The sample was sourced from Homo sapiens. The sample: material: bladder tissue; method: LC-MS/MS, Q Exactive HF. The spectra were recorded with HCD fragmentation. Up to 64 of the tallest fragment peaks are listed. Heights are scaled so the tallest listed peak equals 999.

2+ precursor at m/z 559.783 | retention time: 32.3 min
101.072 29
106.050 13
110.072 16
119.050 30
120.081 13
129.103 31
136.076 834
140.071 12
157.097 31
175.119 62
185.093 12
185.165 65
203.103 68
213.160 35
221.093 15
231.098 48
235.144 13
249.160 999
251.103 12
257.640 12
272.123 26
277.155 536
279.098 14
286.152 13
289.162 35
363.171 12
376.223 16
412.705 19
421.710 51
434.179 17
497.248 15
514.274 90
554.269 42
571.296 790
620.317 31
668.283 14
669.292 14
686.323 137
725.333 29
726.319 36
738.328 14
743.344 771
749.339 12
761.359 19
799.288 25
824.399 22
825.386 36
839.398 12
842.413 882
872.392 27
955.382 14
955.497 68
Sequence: YLVGDGPQNR
Certainty: 99%
Formula: C48H75N15O16
Calculated monoisotopic mass: 1117.5516 Da
Protein: Endoplasmic reticulum junction formation protein lunapark (LNPK, Q9C0E8)
Species: Homo sapiens
Peak identities:
immonium Q: 101.07
internal VG-CO: 129.10
immonium Y: 136.08
internal VG: 157.10
y1: 175.12
internal LV-CO: 185.17
internal LV: 213.16
a2: 249.16
internal VGD: 272.12
b2: 277.16
y5++: 286.15
y2: 289.16
y7-H2O++: 363.17
b3: 376.22
y8-H2O++: 412.71
y8++: 421.71
y4-NH3: 497.25
y4: 514.27
y5-NH3: 554.27
y5: 571.30
y6-NH3: 669.29
y6: 686.32
y7-H2O: 725.33
y7-NH3: 726.32
y7: 743.34
y8-H2O: 824.40
y8-NH3: 825.39
y8: 842.41
y9: 955.50